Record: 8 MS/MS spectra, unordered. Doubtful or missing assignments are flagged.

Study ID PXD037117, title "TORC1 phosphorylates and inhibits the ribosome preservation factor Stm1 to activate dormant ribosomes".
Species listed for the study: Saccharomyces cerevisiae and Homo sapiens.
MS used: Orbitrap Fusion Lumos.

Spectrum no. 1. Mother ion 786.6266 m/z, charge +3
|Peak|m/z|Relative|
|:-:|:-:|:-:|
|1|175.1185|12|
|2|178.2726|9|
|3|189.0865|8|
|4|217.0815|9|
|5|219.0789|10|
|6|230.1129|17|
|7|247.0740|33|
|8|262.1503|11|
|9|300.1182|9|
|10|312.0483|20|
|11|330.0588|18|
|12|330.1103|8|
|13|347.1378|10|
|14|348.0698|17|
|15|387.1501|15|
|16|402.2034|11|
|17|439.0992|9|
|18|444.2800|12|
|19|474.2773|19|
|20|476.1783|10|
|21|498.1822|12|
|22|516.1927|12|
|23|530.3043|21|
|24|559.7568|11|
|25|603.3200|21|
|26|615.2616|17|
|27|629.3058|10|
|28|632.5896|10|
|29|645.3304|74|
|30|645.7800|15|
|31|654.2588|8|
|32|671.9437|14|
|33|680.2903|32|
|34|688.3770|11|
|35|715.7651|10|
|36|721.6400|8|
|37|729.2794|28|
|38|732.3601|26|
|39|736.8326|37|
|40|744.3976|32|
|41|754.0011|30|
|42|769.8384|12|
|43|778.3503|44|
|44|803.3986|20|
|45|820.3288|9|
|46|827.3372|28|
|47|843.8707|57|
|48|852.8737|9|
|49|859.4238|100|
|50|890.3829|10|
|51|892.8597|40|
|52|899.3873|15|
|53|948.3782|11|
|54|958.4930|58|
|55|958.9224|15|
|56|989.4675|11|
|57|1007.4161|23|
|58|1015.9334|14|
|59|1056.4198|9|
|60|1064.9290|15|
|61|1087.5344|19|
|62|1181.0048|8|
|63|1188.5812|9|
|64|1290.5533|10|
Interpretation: MDTQMT[+79.9663]LS[+79.9663]GDEGEAEEGGGRK
Probability correct: 98%
Modifications: phosphorylation on T6 and phosphorylation on S8 | Error: -0.4 ppm | Backbone bonds with an ion: 10 of 20
Fragment ions:
mz,ion
219.0789,a2
247.0740,b2
330.1103,b3-H2O
387.1501,internal EGEA
402.2034,y8++
474.2773,y5
476.1783,b4
559.7568,y11++
603.3200,y6
645.7800,y13++
680.2903,y14-H3PO4++
729.2794,y14++
732.3601,y7
736.8326,y15-H3PO4++
803.3986,y8
827.3372,y16-H3PO4++
892.8597,y17-H3PO4++
989.4675,y10
1007.4161,y19-H3PO4++
1064.9290,y20-H3PO4++
1290.5533,y13

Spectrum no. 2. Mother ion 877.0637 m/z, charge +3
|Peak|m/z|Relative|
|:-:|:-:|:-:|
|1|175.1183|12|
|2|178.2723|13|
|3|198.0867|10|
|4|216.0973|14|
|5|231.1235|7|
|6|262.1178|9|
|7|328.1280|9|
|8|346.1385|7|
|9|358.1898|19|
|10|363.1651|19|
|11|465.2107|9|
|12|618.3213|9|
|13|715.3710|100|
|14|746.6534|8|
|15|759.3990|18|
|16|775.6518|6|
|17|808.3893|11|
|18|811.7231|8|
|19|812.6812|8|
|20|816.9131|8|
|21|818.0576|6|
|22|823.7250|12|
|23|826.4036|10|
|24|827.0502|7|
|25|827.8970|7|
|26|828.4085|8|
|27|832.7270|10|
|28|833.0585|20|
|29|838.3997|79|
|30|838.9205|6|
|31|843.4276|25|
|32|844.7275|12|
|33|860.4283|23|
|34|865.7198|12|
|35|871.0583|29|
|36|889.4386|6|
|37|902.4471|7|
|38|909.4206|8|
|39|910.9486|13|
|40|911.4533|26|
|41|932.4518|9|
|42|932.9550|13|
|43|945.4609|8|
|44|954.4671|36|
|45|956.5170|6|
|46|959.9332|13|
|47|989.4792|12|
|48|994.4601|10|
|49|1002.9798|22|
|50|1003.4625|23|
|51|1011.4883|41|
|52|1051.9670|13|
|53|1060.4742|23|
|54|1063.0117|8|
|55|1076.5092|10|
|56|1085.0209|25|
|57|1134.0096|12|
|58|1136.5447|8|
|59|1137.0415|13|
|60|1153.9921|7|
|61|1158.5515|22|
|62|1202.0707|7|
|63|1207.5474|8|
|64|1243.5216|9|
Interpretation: no confident match

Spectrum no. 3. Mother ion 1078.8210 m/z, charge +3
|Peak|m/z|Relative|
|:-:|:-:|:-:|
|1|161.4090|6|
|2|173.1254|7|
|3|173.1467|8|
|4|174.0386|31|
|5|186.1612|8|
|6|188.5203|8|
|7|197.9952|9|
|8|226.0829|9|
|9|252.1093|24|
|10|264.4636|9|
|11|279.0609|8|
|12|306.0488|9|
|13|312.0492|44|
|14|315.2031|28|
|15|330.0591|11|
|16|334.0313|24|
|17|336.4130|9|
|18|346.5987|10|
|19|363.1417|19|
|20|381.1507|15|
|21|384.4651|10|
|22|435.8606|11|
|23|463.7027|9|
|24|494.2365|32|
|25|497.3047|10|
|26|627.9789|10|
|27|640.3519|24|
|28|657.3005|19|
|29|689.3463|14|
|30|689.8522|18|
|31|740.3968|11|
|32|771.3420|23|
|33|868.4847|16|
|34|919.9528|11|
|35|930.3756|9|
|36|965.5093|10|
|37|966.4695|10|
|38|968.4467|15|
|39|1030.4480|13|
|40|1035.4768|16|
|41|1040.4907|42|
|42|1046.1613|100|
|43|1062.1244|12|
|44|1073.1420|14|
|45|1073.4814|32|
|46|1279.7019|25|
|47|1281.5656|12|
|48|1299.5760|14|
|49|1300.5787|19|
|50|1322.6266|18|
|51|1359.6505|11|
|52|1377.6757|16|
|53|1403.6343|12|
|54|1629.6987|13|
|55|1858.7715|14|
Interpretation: not identified

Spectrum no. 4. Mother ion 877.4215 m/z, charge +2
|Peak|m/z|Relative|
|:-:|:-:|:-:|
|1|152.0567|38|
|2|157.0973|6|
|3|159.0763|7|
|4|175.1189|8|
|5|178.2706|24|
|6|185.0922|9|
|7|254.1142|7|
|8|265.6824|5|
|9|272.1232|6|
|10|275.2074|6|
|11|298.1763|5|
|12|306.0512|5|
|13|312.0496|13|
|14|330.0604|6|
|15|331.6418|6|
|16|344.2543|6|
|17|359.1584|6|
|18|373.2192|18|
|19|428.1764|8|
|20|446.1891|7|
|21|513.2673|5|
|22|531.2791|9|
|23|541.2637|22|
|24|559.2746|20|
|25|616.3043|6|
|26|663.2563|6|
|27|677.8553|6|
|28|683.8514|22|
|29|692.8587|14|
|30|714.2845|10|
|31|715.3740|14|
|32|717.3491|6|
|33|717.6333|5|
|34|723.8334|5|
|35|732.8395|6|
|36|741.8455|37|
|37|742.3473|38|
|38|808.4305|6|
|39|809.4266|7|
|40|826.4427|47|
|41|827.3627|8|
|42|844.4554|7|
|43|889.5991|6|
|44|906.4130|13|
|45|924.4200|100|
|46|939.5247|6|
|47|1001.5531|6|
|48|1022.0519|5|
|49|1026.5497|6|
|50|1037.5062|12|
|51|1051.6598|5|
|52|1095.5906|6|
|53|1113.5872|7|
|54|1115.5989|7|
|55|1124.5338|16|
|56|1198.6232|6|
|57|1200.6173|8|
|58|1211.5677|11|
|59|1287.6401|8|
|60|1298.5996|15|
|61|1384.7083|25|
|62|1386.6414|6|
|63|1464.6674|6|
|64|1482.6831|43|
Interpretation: SAIPSSSSLPLSSS[+79.9663]PTR
Probability correct: 80%
Lower-ranked matches: SAIPSSSSLPLSS[+79.9663]SPTR (confidence 10%); SAIPSSSSLPLS[+79.9663]SSPTR (confidence 5%)
The site of the modification is ambiguous.
Fragment ions for the first candidate:
mz,ion
157.0973,internal PS-CO
159.0763,b2
175.1189,y1
185.0922,internal PS
254.1142,internal PSS-H2O
272.1232,internal PSS
298.1763,internal IPS
359.1584,internal PSSS
373.2192,y3
446.1891,internal PSSSS
559.2746,internal PSSSSL
616.3043,y6-H3PO4
692.8587,y14-H3PO4++
714.2845,y6
732.8395,y14-H2O++
741.8455,y14++
742.3473,y14++ isotope
826.4427,y8-H3PO4
827.3627,y7
906.4130,y8-H2O
924.4200,y8
939.5247,y9-H3PO4
1026.5497,y10-H3PO4
1037.5062,y9
1113.5872,y11-H3PO4
1124.5338,y10
1200.6173,y12-H3PO4
1211.5677,y11
1298.5996,y12
1384.7083,y14-H3PO4
1464.6674,y14-H2O
1482.6831,y14

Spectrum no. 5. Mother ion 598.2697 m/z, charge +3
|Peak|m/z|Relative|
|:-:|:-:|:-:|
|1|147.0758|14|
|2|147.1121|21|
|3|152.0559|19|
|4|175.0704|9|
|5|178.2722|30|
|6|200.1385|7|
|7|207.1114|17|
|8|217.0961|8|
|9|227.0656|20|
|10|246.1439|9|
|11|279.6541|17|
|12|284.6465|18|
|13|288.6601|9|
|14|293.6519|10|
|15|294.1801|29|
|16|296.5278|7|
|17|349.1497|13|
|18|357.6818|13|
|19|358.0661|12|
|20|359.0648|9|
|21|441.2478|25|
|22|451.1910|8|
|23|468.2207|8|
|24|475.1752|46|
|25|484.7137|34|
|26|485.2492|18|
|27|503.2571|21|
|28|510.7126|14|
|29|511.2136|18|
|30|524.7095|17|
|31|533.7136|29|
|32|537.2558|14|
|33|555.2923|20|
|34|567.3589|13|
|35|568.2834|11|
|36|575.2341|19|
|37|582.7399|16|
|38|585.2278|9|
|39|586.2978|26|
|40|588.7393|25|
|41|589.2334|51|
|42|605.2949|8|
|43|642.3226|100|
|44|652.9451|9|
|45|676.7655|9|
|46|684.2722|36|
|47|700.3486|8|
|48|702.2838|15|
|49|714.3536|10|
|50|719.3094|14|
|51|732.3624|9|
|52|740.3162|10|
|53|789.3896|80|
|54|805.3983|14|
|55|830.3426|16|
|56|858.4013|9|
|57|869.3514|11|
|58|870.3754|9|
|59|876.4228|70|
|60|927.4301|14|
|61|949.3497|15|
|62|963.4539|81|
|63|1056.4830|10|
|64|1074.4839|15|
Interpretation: KASS[+79.9663]FTQSSFSNFFK
Probability correct: 50%
Lower-ranked matches: KAS[+79.9663]SFTQSSFSNFFK (confidence 45%)
The site of the modification is ambiguous.
Fragment ions for the first candidate:
mz,ion
147.0758,internal SS-CO
147.1121,y1
175.0704,internal SS
200.1385,b2
294.1801,y2
349.1497,internal FSN
441.2478,y3
503.2571,b5-H3PO4
537.2558,y9-H2O++
555.2923,y4
642.3226,y5
684.2722,b6-H2O
702.2838,b6
732.3624,b7-H3PO4
789.3896,y6
830.3426,b7
876.4228,y7
963.4539,y8
1074.4839,y9-NH3

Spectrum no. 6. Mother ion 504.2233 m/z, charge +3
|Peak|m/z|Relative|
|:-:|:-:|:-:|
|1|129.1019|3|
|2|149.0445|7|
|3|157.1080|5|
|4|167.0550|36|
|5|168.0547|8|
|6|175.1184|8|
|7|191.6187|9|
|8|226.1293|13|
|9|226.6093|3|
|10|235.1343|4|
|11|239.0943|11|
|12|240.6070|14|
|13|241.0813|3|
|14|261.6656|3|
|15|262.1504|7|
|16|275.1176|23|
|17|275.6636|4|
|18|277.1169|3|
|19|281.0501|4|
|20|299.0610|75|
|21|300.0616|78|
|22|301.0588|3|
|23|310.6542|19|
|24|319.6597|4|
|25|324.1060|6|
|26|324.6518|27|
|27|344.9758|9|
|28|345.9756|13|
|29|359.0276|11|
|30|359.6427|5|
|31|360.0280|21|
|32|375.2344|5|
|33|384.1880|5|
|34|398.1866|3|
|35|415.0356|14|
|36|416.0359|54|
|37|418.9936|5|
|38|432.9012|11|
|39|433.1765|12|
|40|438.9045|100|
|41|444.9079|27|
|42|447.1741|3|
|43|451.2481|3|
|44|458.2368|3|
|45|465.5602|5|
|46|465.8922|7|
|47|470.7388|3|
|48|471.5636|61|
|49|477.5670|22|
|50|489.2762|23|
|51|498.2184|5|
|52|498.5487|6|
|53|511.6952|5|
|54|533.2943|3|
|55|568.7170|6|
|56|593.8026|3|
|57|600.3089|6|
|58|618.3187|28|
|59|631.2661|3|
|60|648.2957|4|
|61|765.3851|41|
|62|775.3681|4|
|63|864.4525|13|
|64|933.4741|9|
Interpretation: RRS[+79.9663]S[+79.9663]VFENISR
Probability correct: 99%
Modifications: phosphorylation on S3 and phosphorylation on S4 | Error: -0.7 ppm | Backbone bonds with an ion: 9 of 10
Fragment ions:
mz,ion
157.1080,b2++
175.1184,y1
191.6187,b3-H3PO4++
240.6070,b3++
262.1504,y2
275.1176,b4-H3PO4++
324.1060,b4++
324.6518,b5-H3PO4++
375.2344,y3
398.1866,b6-H3PO4++
447.1741,b6++
471.5636,precursor-H3PO4+++
489.2762,y4
498.2184,precursor-H2O+++
498.5487,precursor-NH3+++
511.6952,b7++
568.7170,b8++
600.3089,y5-H2O
618.3187,y5
648.2957,b5-H3PO4
765.3851,y6
864.4525,y7
933.4741,y8-H3PO4

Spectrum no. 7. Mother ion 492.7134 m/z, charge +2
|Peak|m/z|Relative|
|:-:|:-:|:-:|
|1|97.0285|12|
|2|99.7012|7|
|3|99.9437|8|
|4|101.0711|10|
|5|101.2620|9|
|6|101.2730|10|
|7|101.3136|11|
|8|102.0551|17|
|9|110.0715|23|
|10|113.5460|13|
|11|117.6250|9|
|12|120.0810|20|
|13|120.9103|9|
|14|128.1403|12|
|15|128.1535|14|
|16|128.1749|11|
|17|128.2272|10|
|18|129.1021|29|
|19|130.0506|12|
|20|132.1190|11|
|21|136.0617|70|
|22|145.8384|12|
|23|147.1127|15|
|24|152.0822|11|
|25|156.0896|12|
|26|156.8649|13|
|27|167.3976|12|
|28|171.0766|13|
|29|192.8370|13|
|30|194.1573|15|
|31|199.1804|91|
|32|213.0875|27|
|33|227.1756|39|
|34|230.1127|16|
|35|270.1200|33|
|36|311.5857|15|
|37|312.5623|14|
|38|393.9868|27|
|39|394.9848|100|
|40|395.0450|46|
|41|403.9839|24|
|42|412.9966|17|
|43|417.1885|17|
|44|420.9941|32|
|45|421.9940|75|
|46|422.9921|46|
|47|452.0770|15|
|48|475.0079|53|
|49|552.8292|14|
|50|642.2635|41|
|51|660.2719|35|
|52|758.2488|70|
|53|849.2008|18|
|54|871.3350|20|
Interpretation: ILS[+79.9663]SSFHN
Probability correct: 35%
Lower-ranked matches: ILSS[+79.9663]SFHN (confidence 35%); ILSSS[+79.9663]FHN (confidence 30%)
The site of the modification is ambiguous.
Fragment ions for the first candidate:
mz,ion
110.0715,imm(H)
120.0810,imm(F)
199.1804,a2
227.1756,b2
270.1200,y2
417.1885,y3
660.2719,y6-H3PO4
758.2488,y6
871.3350,y7

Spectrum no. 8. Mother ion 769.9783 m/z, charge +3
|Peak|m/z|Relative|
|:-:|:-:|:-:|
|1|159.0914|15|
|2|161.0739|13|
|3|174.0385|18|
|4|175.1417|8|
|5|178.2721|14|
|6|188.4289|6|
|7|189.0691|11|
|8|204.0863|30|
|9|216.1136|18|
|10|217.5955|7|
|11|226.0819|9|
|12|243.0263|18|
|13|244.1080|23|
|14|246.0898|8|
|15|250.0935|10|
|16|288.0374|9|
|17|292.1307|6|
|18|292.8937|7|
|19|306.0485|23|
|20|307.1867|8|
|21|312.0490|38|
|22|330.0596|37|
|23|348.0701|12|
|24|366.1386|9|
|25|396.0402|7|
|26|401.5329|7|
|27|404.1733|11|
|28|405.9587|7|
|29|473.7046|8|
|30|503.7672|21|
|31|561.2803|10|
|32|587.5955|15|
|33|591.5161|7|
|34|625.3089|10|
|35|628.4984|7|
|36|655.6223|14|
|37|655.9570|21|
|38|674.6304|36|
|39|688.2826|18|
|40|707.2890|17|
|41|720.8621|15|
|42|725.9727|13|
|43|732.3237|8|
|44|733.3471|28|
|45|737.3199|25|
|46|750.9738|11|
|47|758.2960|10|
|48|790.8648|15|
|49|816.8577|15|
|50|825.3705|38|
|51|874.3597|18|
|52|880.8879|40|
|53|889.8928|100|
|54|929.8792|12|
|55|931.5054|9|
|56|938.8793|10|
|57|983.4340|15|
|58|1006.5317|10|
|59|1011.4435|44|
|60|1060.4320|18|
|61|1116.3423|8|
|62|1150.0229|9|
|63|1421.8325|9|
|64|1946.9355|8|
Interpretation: not identified